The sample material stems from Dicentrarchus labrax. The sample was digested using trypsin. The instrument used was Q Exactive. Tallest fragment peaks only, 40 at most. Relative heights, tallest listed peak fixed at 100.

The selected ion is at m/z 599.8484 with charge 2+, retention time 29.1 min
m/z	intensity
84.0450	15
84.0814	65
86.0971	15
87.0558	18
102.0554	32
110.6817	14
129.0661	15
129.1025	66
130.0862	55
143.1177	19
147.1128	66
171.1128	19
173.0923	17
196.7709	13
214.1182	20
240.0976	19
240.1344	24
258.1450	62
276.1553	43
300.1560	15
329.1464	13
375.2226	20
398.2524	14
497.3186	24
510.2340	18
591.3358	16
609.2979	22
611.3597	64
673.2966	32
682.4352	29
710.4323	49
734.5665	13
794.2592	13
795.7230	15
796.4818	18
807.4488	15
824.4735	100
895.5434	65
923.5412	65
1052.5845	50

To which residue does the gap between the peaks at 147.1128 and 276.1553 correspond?
The gap is 129.0425, which matches glutamate (E), residue mass 129.0426.

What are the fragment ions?
147.1128 y1+ +K | 276.1553 y2+ +E | 375.2226 y3+ +V | 398.2524 b3+ +RLQ | 497.3186 b4+ +V | 611.3597 b5+ +N | 710.4323 b6+ +V | 824.4735 b7+ +N | 923.5412 b8+ +V | 1052.5845 b9+ +E | 129.1025 y1-H2O+ | 130.0862 y1-NH3+ | 258.1450 y2-H2O+ | 807.4488 b7-NH3+ | 682.4352 a6+ | 796.4818 a7+ | 895.5434 a8+ | 591.3358 precursor-NH3++ | 214.1182 int VN | 84.0450 imm(E-H2O) | 84.0814 imm(K-NH3) | 86.0971 imm(L/I) | 87.0558 imm(N) | 102.0554 imm(E)

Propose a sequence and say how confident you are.
RLQVNVNVEK
Posterior probability: 99%

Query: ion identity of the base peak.
The peak at m/z 824.4735 belongs to b7+, i.e. the first 7 residues (RLQVNVN), charge 1+.

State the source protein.
Lysosome membrane protein 2 (scarb2c, A0A8C4HK37), residues 387 to 396.